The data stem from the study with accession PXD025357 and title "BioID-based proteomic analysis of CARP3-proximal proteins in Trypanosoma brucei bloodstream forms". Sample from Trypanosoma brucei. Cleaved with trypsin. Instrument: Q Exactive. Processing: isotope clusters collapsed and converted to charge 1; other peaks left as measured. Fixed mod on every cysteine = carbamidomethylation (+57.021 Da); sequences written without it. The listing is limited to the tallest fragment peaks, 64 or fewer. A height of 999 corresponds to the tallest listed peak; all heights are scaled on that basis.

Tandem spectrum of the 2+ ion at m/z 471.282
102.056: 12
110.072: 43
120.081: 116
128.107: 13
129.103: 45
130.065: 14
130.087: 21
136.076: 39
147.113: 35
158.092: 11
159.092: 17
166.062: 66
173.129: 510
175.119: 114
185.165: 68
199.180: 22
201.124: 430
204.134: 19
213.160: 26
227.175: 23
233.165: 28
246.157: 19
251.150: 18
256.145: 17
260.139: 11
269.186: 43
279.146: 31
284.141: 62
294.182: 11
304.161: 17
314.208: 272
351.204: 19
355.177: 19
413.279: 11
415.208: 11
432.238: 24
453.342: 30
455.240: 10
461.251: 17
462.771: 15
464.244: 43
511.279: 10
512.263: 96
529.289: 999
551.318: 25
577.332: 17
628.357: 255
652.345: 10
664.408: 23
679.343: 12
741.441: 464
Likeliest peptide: SLLVPWAR (prob. 99%)
PTMs: none; Formula: C45H72N12O10; Calculated mass: 940.5494 Da; Share of listed intensity explained: 82%; Bonds covered: 6 of 7; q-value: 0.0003; Protein: Uncharacterized protein (Tb05.1P6.640, Q57ZQ5); Protein's organism: Trypanosoma brucei; Observed mass: 940.549 Da; Order not shown by the fragments: S1-L2
Peaks accounted for:
102.056: 12 unassigned
110.072: 43 unassigned
120.081: 116 unassigned
128.107: 13 unassigned
129.103: 45 unassigned
130.065: 14 unassigned
130.087: 21 unassigned
136.076: 39 unassigned
147.113: 35 unassigned
158.092: 11 y1-NH3
159.092: 17 immonium W
166.062: 66 unassigned
173.129: 510 a2
175.119: 114 y1
185.165: 68 internal LV-CO
199.180: 22 internal LL-CO
201.124: 430 b2
204.134: 19 unassigned
213.160: 26 internal LV
227.175: 23 internal LL
233.165: 28 unassigned
246.157: 19 y2
251.150: 18 unassigned
256.145: 17 internal PW-CO
260.139: 11 unassigned
269.186: 43 unassigned
279.146: 31 unassigned
284.141: 62 internal PW
294.182: 11 unassigned
304.161: 17 unassigned
314.208: 272 b3
351.204: 19 unassigned
355.177: 19 internal PWA
413.279: 11 b4
415.208: 11 y3-NH3
432.238: 24 y3
453.342: 30 unassigned
455.240: 10 unassigned
461.251: 17 unassigned
462.771: 15 p-NH3++
464.244: 43 unassigned
511.279: 10 y4-H2O
512.263: 96 y4-NH3
529.289: 999 y4
551.318: 25 unassigned
577.332: 17 unassigned
628.357: 255 y5
652.345: 10 unassigned
664.408: 23 unassigned
679.343: 12 unassigned
741.441: 464 y6